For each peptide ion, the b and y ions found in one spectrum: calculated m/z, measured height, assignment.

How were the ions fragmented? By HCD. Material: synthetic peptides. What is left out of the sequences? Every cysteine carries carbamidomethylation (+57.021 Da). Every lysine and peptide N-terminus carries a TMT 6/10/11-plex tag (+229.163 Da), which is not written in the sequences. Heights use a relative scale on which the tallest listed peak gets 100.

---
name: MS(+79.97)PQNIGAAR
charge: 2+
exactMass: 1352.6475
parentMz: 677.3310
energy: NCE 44
masses: [175.1190, 246.1561, 301.1745, 317.1932, 361.2107, 374.2146, 487.2987, 528.2090, 601.3416, 729.4002, 753.3204, 826.4530, 867.3633]
heights: [100, 11, 1, 8, 47, 19, 14, 4, 10, 4, 3, 47, 5]
annotation: ["y1", "y2", "y6++", "y3", "b1", "y4", "y5", "b2", "y6", "y7", "b4", "y8", "b5"]

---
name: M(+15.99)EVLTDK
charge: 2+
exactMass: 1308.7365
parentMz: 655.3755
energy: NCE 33
masses: [376.2757, 377.2056, 491.3027, 506.2482, 592.3503, 605.3166, 705.4344, 718.4007, 804.5028, 819.4484, 933.5454, 934.4753]
heights: [100, 12, 13, 20, 29, 16, 33, 9, 20, 4, 16, 26]
annotation: ["y1", "b1", "y2", "b2", "y3", "b3", "y4", "b4", "y5", "b5", "y6", "b6"]

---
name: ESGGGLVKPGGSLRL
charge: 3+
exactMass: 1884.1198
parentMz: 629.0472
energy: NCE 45
masses: [132.1019, 288.2030, 350.2110, 359.2128, 401.2871, 446.2448, 488.3191, 503.2663, 528.8400, 545.3406, 560.2878, 578.3742, 593.8635, 602.3621, 617.3092, 663.4269, 670.9006, 691.9377, 699.4148, 720.4484, 730.3933, 742.9273, 763.9644, 829.4617, 1056.6727, 1155.7411, 1283.7723]
heights: [4, 15, 1, 64, 7, 22, 3, 14, 5, 5, 24, 4, 44, 10, 100, 1, 4, 1, 69, 3, 74, 5, 4, 35, 6, 4, 2]
annotation: ["y1", "y2", "y7++", "b1", "y3", "b2", "y4", "b3", "y8++", "y5", "b4", "y9++", "b8++", "y6", "b5", "y11++", "b10++", "y12++", "y7", "y13++", "b6", "b12++", "y14++", "b7", "y8", "y9", "b9"]

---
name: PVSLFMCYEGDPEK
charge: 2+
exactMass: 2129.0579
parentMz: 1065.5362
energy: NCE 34
masses: [376.2757, 426.2914, 505.3183, 513.3234, 602.3711, 626.4075, 717.3980, 773.4759, 774.4195, 903.4621, 904.5164, 1064.5470, 1066.5254, 1226.5560, 1227.6104, 1356.6530, 1504.6649, 1528.7013]
heights: [27, 13, 3, 13, 100, 14, 1, 14, 6, 3, 8, 5, 5, 3, 2, 3, 2, 13]
annotation: ["y1", "b2", "y2", "b3", "y3", "b4", "y4", "b5", "y5", "y6", "b6", "b7", "y7", "y8", "b8", "b9", "y10", "b11"]

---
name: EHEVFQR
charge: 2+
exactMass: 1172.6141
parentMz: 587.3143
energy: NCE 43
masses: [175.1190, 303.1775, 359.2128, 362.6950, 450.2459, 496.2717, 549.3143, 625.3143, 678.3569, 724.3827, 815.4158, 871.4511]
heights: [97, 13, 45, 17, 12, 49, 38, 100, 19, 36, 44, 11]
annotation: ["y1", "y2", "b1", "b4++", "y3", "b2", "y4", "b3", "y5", "b4", "y6", "b5"]

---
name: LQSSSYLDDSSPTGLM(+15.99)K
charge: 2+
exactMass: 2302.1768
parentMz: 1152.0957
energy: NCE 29
masses: [343.2543, 376.2757, 471.3128, 523.3112, 558.3448, 645.3769, 693.4167, 732.4089, 891.5171, 895.4723, 978.5491, 1008.5563, 1065.5812, 1123.5833, 1180.6082, 1238.6102, 1295.6350, 1325.6422, 1408.7191, 1412.6743, 1610.7747, 1667.7961, 1780.8802]
heights: [36, 57, 36, 21, 21, 29, 14, 29, 43, 36, 14, 29, 43, 79, 36, 100, 14, 21, 14, 43, 7, 7, 14]
annotation: ["b1", "y1", "b2", "y2", "b3", "b4", "y4", "b5", "y6", "b6", "y7", "b7", "y8", "b8", "y9", "b9", "y10", "b10", "y11", "b11", "b13", "b14", "b15"]